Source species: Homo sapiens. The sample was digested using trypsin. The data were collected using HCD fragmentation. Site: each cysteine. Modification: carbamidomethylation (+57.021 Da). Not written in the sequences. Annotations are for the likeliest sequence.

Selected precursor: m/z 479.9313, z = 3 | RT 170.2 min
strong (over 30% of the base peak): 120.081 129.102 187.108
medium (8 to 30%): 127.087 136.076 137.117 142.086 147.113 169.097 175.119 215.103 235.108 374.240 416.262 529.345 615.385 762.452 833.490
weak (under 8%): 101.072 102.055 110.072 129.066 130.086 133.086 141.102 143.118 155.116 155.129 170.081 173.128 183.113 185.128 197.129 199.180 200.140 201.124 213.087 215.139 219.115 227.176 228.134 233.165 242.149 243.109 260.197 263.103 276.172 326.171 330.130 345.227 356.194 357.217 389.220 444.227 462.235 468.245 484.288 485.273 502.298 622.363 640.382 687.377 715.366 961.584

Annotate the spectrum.
y1+ = 147.113; y2+ = 260.197; y3+ = 374.240; y4+ = 502.298; y5+ = 615.385; y6+ = 762.452; y7+ = 833.490; y8+ = 961.584; b2+ = 215.103; b3+ = 330.130; y1-H2O+ = 129.102; y1-NH3+ = 130.086; y3-NH3+ = 357.217; y4-H2O+ = 484.288; y4-NH3+ = 485.273; a2+ = 187.108; int. KA = 200.140; int. AF = 219.115; int. NL = 228.134; int. DF-CO = 235.108; int. LQ = 242.149; int. QN = 243.109; int. DF = 263.103; int. FK = 276.172; int. LQN = 356.194; int. FLQ = 389.220; int. DFKA = 462.235; immonium Q = 101.072; immonium F = 120.081

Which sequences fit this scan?
DVDFKAFLQNLK (almost certain)

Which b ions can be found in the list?
b2 and b3.

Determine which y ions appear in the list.
y1, y2, y3, y4, y5, y6, y7 and y8.

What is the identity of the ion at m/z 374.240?
Assignment for m/z 374.240: y3+, i.e. the last 3 residues (NLK), charge 1+.